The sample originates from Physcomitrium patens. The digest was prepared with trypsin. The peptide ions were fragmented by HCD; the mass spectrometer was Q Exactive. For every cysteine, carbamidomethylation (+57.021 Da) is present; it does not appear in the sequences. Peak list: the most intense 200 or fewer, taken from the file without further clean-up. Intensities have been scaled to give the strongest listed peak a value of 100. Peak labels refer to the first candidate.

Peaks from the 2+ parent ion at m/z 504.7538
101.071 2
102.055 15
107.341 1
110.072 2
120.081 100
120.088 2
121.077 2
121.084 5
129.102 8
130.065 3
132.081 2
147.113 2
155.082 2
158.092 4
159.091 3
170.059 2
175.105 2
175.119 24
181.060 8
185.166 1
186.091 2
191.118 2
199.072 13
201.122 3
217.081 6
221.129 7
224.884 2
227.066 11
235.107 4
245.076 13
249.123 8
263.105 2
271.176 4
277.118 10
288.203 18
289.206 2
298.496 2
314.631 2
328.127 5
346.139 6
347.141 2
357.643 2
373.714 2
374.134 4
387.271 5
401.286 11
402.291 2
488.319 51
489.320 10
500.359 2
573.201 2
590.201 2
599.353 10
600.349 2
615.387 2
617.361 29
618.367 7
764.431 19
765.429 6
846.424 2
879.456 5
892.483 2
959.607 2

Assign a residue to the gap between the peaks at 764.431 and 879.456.
With a residue mass of 115.027, aspartate (D) matches the gap of 115.025.

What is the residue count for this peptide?
The peptide has 8 residues.

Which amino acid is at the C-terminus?
R (arginine).

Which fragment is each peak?
a1 at 102.055, imm(F) at 120.081, imm(F) iso1 at 121.084, y1-NH3 at 158.092, y1 at 175.119, int(SL) at 201.122, a2 at 217.081, b2-H2O at 227.066, b2 at 245.076, int(FE-CO) at 249.123, y2-NH3 at 271.176, int(FE) at 277.118, y2 at 288.203, y2 iso1 at 289.206, y6-H2O 2+ at 373.714, b3-H2O at 374.134, y3 at 401.286, y3 iso1 at 402.291, y4 at 488.319, y4 iso1 at 489.320, y5-H2O at 599.353, y5 at 617.361, y5 iso1 at 618.367, y6 at 764.431, y6 iso1 at 765.429, y7 at 879.456

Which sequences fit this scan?
EDFESLLR (firm, 99%)

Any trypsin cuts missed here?
There are none.

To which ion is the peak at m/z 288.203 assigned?
At m/z 288.203 the ion is y2, which denotes the last 2 residues (LR), charge 1+.

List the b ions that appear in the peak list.
b2.

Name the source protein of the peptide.
Thioredoxin domain-containing protein (LOC112290498, A0A2K1JMR9), residues 209 to 216.